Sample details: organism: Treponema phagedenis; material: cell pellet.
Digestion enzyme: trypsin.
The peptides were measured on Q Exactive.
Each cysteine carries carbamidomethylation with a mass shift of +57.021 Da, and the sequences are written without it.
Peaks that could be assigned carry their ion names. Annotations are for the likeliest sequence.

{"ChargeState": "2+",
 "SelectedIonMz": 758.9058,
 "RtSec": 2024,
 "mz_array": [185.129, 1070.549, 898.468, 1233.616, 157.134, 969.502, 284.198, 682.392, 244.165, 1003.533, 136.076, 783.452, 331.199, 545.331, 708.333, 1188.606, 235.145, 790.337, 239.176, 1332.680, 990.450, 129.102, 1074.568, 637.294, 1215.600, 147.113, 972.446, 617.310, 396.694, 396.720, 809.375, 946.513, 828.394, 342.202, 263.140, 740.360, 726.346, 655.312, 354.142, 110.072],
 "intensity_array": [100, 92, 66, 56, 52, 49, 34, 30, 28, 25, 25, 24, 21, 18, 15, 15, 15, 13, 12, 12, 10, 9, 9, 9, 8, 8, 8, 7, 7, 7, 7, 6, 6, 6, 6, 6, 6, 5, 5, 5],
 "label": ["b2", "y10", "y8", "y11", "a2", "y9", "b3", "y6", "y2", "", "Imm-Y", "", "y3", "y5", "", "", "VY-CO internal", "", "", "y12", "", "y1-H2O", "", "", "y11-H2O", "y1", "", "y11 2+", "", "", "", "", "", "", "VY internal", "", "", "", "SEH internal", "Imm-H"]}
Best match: ALVYTASEHTISPK [very high]
Modified residues: none
Error: +2.5 ppm
Matched intensity: 77%
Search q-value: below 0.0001
Protein match: Poly(A) polymerase (pcnB, A0A0B7GWZ2)
Measured neutral mass: 1515.797 Da
Residues the ladder does not order: A1-L2, S7-E8, T10-I11
Further peaks fit a co-eluting peptide: MAQNAGYTAVISHR/2 at m/z 759.88, with y7 783.452, y8 946.513, y9 1003.533, y10 1074.568